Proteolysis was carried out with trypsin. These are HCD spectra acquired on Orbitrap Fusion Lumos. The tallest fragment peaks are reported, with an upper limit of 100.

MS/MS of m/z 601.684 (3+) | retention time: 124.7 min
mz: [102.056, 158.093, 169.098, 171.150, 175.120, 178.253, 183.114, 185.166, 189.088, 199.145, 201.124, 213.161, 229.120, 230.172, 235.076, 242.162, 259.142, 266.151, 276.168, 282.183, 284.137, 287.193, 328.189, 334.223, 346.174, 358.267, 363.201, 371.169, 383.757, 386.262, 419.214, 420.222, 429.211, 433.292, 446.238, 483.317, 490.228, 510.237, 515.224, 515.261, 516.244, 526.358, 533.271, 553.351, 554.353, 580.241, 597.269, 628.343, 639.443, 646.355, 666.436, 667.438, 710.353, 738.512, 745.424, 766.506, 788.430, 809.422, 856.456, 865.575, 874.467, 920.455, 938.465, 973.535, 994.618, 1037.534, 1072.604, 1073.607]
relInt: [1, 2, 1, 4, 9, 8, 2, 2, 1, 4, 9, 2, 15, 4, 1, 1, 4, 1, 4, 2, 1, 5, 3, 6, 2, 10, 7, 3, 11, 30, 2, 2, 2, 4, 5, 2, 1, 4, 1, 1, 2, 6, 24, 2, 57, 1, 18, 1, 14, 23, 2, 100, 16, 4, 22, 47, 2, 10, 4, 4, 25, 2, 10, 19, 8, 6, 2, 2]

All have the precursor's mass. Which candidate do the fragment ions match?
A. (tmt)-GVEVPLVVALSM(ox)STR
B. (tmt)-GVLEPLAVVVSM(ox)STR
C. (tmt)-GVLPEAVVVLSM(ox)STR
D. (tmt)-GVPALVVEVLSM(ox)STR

Candidate D, (tmt)-GVPALVVEVLSM(ox)STR.

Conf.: very strong
Annotated peaks:
102.06  immonium E
158.09  y1-NH3
169.10  internal PA
171.15  internal VV-CO
175.12  y1
183.11  internal LS-H2O
185.17  internal LV-CO
189.09  internal ST
199.15  internal VV
201.12  internal LS
213.16  internal LV
229.12  internal VE
230.17  intact tag
235.08  internal SM(ox)
259.14  y2-NH3
276.17  y2
282.18  internal PAL
287.19  b1
328.19  internal VVE
346.17  y3-NH3
358.27  a2
363.20  y3
386.26  b2
446.24  y4-CH4SO
483.32  b3
510.24  y4
526.36  a4
533.27  y5-CH4SO
554.35  b4
580.24  y5-NH3
597.27  y5
639.44  a5
646.36  y6-CH4SO
667.44  b5
710.35  y6
738.51  a6
745.42  y7-CH4SO
766.51  b6
809.42  y7
865.58  b7
874.47  y8-CH4SO
920.46  y8-H2O
938.47  y8
973.54  y9-CH4SO
994.62  b8
1037.53  y9
1072.60  y10-CH4SO
1073.61  y10-CH4SO 13C